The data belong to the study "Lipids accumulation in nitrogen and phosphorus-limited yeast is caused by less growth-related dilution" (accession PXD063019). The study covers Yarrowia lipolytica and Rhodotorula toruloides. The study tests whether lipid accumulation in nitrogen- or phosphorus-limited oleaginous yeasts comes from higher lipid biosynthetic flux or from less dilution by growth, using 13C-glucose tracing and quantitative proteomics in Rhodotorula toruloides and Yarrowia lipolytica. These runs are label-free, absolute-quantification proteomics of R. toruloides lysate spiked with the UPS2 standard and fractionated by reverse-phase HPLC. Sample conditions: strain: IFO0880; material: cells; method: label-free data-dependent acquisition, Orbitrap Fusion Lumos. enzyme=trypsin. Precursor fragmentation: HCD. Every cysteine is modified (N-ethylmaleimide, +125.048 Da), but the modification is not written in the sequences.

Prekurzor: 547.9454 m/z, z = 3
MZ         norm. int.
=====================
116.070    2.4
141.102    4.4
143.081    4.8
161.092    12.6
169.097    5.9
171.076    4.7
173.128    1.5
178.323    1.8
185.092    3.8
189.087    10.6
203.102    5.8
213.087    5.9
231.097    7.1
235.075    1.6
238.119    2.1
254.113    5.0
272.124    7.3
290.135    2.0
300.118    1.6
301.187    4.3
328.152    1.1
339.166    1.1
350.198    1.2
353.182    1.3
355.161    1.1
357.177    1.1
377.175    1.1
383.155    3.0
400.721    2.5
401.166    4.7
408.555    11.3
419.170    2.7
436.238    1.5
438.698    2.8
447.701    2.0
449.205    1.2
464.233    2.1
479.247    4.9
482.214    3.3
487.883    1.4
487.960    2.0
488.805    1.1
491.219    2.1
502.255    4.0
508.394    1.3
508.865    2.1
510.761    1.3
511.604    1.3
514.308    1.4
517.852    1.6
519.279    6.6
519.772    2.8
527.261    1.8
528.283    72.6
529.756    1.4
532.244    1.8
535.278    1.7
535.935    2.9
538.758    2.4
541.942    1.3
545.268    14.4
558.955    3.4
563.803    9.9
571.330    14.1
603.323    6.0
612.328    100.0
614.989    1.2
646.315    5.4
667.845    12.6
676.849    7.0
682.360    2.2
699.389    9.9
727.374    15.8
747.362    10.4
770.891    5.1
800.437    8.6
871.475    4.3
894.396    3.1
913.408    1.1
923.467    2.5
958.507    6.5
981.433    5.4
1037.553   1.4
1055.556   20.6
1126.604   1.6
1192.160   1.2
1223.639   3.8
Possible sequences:
#1 TSTEPAPSATQGGRPGK (confidence 99%)
Modifications: none; Monoisotopic mass: 1640.8118 Da; Error: +1.6 ppm; Matched intensity: 75%; Bond coverage: 13 of 16; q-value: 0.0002; Protein match: Uncharacterized protein (FGENESH: predicted gene_5.73, A0A0K3CDJ5); Residues: 511-527; Organism: Rhodotorula toruloides; Neutral mass: 1640.814 Da; Residues the ladder does not order: G13-R14, P15-K17
Peaks accounted for: y_13++ = 612.328, y_11++ = 528.283, y_11+ = 1055.556, y_15++ = 727.374, y_6+ = 571.330, a_2+ = 161.092, y_14-H2O++ = 667.845, b_2+ = 189.087, y_7+ = 699.389, y_12++ = 563.803, y_8+ = 800.437, b_3-H2O+ = 272.124, int. TE = 231.097, y_14++ = 676.849, y_11-H2O++ = 519.279, y_10+ = 958.507, y_13-H2O++ = 603.323, int. PA = 169.097, int. TE-H2O = 213.087, int. TE-CO = 203.102, y_16++ = 770.891, b_2-H2O+ = 171.076, b_4-H2O+ = 401.166, int. PA-CO = 141.102, y_3+ = 301.187, y_9+ = 871.475, y_13+ = 1223.639, int. PS = 185.092, y_11-NH3++ = 519.772, y_8++ = 400.721, y_7-NH3+ = 682.360, b_3+ = 290.135, y_12+ = 1126.604, y_9++ = 436.238, y_5+ = 514.308, y_11-H2O+ = 1037.553, int. PAPS = 353.182, p-H2O+++ = 541.942, y_7++ = 350.198, int. TEP = 328.152, int. PSAT = 357.177